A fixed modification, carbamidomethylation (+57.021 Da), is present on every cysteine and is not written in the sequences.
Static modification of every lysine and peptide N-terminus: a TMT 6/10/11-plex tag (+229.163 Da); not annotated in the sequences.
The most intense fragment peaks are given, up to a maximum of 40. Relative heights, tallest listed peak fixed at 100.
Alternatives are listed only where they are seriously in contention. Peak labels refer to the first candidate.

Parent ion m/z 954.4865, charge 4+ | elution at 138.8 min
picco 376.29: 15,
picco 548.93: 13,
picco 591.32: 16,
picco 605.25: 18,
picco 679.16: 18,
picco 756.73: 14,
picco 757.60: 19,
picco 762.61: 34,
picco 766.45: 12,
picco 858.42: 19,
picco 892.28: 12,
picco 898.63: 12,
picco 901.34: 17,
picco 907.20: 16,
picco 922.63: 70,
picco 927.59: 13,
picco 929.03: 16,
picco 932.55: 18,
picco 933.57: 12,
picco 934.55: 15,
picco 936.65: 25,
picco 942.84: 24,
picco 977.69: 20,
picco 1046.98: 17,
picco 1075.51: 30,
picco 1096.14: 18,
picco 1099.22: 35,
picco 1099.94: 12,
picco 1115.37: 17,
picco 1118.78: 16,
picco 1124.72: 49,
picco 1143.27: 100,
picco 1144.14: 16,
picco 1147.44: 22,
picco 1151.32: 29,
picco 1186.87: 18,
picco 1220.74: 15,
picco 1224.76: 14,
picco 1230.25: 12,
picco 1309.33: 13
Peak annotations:
y1: 376.29
b7++: 548.93
y4: 591.32
y16+++: 762.61
b14++: 892.28
y6: 901.34
y20+++: 907.20
y12++: 936.65
y16++: 1143.27
b16++: 1151.32
y17++: 1186.87
y18++: 1230.25
Peptide candidates:
1) VSYPLCFIFSSPVGCKPEQQMM[Oxidation]YAGSK: 0.70
2) VSYPLCFIFSSPVGCKPEQQM[Oxidation]MYAGSK: 0.20
The fragments leave the site open.
Precursor neutral mass: 3813.917 Da

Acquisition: Sample origin: Homo sapiens. Sample details: fraction: 17. The proteins had been digested by trypsin. Fragmentation was carried out by CID, with Orbitrap Fusion Lumos as the instrument. Fragment m/z values are accurate only to about 0.5.